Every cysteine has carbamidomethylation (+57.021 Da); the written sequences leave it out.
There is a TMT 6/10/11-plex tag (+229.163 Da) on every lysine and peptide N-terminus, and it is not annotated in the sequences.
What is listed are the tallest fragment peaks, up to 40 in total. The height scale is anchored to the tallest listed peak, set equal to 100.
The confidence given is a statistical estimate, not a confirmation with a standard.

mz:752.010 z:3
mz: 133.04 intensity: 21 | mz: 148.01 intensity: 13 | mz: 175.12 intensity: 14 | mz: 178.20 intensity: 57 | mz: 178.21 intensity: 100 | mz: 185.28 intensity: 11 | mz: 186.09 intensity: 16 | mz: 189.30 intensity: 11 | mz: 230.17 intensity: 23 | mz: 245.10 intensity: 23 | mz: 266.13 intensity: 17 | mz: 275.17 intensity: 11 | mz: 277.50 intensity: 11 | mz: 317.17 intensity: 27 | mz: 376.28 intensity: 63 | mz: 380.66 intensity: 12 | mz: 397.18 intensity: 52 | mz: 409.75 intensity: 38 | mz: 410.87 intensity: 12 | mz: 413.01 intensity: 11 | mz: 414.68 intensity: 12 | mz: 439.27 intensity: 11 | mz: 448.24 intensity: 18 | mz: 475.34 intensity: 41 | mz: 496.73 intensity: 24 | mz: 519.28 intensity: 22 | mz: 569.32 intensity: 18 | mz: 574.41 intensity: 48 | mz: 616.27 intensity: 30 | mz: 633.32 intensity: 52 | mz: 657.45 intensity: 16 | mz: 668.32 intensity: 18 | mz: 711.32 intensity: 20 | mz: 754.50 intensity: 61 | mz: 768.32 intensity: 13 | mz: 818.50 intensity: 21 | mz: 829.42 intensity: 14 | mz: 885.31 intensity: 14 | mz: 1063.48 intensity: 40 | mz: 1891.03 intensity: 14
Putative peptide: AM[Oxidation]ANCQAAQGQYVHTGSSGA
Est. probability: 90%
Chemical formula: C88[13C]4H145N28[15N]O33S2
Bond coverage: 5 of 19
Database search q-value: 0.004
Protein match: Fructose-bisphosphate aldolase B (Aldob, Q91Y97)
Location: 332-351
Taxon: Mus musculus
Specificity: one end was not made by the enzyme
Order not shown by the fragments: A1-M2, C5-A8, Q9-V13, H14-A20
Interpreted peaks:
633.32 b4
1063.48 b8
616.27 y7
230.17 intact tag
519.28 b3
133.04 immonium C(cam)
448.24 b2
569.32 b4-CH4SO

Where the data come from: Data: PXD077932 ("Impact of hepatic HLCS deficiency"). The origin of the sample is Mus musculus. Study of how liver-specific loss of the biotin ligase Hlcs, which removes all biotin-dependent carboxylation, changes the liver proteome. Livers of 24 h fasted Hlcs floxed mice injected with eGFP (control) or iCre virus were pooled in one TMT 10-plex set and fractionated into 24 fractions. Sample conditions: run type: fraction series; material: liver; genotype: Hlcs floxed; time: 24 h fasted; tmt mix: eGFP-injected control and iCre-injected Hlcs liver knockout; fraction: 9. Digestion: trypsin. Instrument used: Orbitrap Fusion Lumos. Fragmentation used: HCD.